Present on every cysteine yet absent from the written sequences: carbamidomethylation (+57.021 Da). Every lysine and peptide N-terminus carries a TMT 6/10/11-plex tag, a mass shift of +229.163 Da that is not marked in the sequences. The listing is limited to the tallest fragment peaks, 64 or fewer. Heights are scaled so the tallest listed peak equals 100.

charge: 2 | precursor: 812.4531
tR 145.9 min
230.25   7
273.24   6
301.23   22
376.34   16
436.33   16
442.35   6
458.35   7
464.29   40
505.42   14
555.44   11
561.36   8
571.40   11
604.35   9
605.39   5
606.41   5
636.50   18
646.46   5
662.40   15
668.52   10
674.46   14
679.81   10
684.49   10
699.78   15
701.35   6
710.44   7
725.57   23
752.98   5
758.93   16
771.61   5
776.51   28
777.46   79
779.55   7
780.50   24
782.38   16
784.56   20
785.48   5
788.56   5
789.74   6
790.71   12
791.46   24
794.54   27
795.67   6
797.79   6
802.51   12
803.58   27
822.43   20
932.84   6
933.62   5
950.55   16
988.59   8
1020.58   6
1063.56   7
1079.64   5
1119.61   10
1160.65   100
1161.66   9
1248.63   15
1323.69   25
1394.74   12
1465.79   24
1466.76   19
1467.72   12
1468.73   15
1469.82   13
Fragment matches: a1 273.24 | b1 301.23 | y1 376.34 | a2 436.33 | b2 464.29 | y2 505.42 | b3 561.36 | y3 636.50 | a4 646.46 | y8 2+ 662.40 | b4 674.46 | b5-H2O 784.56 | b5 802.51 | precursor-H2O 2+ 803.58 | y4 822.43 | y5 950.55 | b6 988.59 | y6 1063.56 | b7 1119.61 | y7 1160.65 | y7 13C 1161.66 | b8 1248.63 | y8 1323.69
Leading candidate: AYPIQWMEK
Conf.: 99%
PTMs: only the fixed ones
Formula: C71[13C]8H120N14[15N]2O18S
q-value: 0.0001
Taxon: Homo sapiens
Order not shown by the fragments: none

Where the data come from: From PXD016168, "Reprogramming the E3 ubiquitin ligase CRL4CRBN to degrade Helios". Sample origin: Homo sapiens. The peptides come from proteins digested with trypsin. The measurements used Orbitrap Fusion Lumos as the mass spectrometer and CID for fragmentation. Fragments were measured at unit resolution, so match them within 0.5 m/z.